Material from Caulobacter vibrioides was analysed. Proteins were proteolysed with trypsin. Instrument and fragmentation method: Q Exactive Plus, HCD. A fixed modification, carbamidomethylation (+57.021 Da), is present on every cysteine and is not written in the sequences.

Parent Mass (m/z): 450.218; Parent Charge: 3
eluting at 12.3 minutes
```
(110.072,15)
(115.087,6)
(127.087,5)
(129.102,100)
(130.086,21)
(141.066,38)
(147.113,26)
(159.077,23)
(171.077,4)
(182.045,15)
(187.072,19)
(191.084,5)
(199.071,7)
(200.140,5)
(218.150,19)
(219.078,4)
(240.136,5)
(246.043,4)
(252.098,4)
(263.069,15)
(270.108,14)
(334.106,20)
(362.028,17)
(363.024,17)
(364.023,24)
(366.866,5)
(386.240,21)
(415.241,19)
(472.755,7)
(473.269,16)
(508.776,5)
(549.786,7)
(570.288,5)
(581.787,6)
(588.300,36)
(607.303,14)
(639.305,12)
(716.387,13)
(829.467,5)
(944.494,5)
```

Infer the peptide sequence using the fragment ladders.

Precursor m/z 450.218, charge 3+, neutral mass 1347.632 Da.

y series (read from the C-terminus; start 19.018, water plus a proton):
y1 147.113: +128.095 = K
y2 218.150: +71.037 = A
y4 386.240: +168.090 = possibly A + P
y5 473.269: +87.029 = S
y6 588.300: +115.031 = D
y7 716.387: +128.087 = K
y8 829.467: +113.080 = L/I
y9 944.494: +115.027 = D
Final y -> MH+: 404.15 = unidentified residues

We read the b series from the N-terminus, starting from a proton (1.007):
b? 187.072: +186.065 = possibly W, or A + D, or E + G
b? 334.106: +147.034 = M(+15.99)

Joining the ladders at b 334.106 and y 944.494: 71.05 = A

Combined: [gap 186.065]M[+15.9949]ADLKDS[gap 168.090]AK. These steps give only the mass of each gap. Read L as L or I.

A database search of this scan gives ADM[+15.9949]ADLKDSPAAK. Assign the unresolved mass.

AD accounts for the 186.065 gap (calc. 186.064).
PA accounts for the 168.090 gap (calc. 168.090).
Total: 1347.634 Da calculated, 1347.632 Da from the precursor.

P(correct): 99%
What each peak is:
129.102: y1-H2O+
130.086: y1-NH3+
147.113: y1+
159.077: a2+
187.072: b2+
191.084: int M[+15.9949]A-CO
200.140: y2-H2O+
218.150: y2+
219.078: int M[+15.9949]A
240.136: int PAA
263.069: int DM[+15.9949]
270.108: b3-CH4SO+
334.106: b3+
386.240: y4+
415.241: y8++
472.755: y9++
473.269: y5+
570.288: y6-H2O+
581.787: y11++
588.300: y6+
607.303: y12-CH4SO++
639.305: y12++
716.387: y7+
829.467: y8+
944.494: y9+